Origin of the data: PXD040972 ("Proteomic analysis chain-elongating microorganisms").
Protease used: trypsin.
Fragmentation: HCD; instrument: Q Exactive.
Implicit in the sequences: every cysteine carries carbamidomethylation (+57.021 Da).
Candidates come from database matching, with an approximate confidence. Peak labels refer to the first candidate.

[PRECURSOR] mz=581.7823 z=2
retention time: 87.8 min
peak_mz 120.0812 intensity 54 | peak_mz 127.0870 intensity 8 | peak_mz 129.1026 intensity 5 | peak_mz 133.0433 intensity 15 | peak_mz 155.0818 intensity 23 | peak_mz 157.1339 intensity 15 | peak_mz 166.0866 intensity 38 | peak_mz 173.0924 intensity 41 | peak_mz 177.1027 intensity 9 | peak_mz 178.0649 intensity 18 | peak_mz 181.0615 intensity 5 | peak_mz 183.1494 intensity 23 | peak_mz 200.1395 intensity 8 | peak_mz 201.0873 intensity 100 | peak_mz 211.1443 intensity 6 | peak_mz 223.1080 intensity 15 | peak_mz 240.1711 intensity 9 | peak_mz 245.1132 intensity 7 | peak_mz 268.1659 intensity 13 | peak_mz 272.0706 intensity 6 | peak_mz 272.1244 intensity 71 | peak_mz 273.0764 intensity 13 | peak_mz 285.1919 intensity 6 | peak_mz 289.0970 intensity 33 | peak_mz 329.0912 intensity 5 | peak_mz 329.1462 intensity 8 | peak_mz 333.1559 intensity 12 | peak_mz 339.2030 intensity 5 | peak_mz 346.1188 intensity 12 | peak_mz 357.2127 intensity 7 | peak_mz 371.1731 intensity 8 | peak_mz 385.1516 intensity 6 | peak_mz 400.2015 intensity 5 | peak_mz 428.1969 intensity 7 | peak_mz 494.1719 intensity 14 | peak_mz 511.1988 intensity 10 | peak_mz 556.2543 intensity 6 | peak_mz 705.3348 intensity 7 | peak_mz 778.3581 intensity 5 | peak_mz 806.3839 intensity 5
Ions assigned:
m/z 166.0866: y1 +F
m/z 223.1080: y2 +G
m/z 511.1988: y4 +CQ
m/z 778.3581: y7 +GPI
m/z 201.0873: b2 +AE
m/z 272.1244: b3 +A
m/z 333.1559: y3-H2O
m/z 494.1719: y4-NH3
m/z 173.0924: a2
m/z 127.0870: GP-CO internal
m/z 155.0818: GP internal
m/z 183.1494: PI-CO internal
m/z 211.1443: PI internal
m/z 268.1659: IGP internal
m/z 289.0970: CQ internal
m/z 339.2030: AIGP internal
m/z 346.1188: CQG internal
m/z 371.1731: PIC internal
m/z 428.1969: GPIC internal
m/z 556.2543: PICQG internal
m/z 120.0812: Imm-F
m/z 133.0433: Imm-C(cam)
Candidate: AEAIGPICQGF
Certainty: 99%
Modified residues: only the fixed ones | Matched intensity: 78% | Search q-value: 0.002 | Neutral mass: 1161.550 Da | Cleavage: one end was not made by the enzyme | Residues whose order the peaks leave open: A1-E2, G5-I7, C8-Q9